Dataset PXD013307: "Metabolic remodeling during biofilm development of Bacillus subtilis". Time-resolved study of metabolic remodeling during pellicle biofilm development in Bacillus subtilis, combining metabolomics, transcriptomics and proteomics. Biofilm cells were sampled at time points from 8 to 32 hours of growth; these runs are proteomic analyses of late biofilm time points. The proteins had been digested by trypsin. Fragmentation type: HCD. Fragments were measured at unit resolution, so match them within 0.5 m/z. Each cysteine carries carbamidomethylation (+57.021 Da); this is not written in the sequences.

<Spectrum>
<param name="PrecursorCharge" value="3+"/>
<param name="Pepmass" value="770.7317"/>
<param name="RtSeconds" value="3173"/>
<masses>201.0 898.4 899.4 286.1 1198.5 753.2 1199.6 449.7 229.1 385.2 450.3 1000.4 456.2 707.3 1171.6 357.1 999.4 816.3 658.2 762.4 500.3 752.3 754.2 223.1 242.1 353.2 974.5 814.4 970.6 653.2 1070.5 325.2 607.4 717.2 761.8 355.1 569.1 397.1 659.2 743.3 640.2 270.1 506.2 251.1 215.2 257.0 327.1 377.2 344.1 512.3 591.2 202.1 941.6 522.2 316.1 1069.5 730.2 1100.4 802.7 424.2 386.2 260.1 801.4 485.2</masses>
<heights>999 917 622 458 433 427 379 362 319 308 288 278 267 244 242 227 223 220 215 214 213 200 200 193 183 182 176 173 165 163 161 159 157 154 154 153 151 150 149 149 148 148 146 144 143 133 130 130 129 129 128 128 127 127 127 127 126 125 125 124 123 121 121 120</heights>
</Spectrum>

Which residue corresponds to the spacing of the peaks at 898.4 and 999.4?
The spacing comes out at 101.0. That corresponds to threonine (T), residue mass 101.0.

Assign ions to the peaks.
522.2  y4
730.2  y6 +AH
801.4  y7 +A
898.4  y8 +P
449.7  y8 2+
999.4  y9 +T
500.3  y9 2+
802.7  y14 2+
229.1  b2 +DI
286.1  b3 +G
385.2  b4 +V
569.1  b6 +IA
397.1  b8 2+ +HS
1069.5  b10 +FE
1198.5  b11 +E
707.3  b13 2+ +IT
640.2  b18 3+
201.0  a2
899.4  y8 isotope
1199.6  b11 isotope

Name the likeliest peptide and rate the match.
- DIGVIAHSFEEITPAAHEFVK (confident)

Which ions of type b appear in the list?
b2, b3, b4, b6, b8, b10, b11, b13 and b18.

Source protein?
Uncharacterized HTH-type transcriptional regulator YoaU (yoaU, O34701), residues 263 to 283.

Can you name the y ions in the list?
y4, y6, y7, y8, y9 and y14.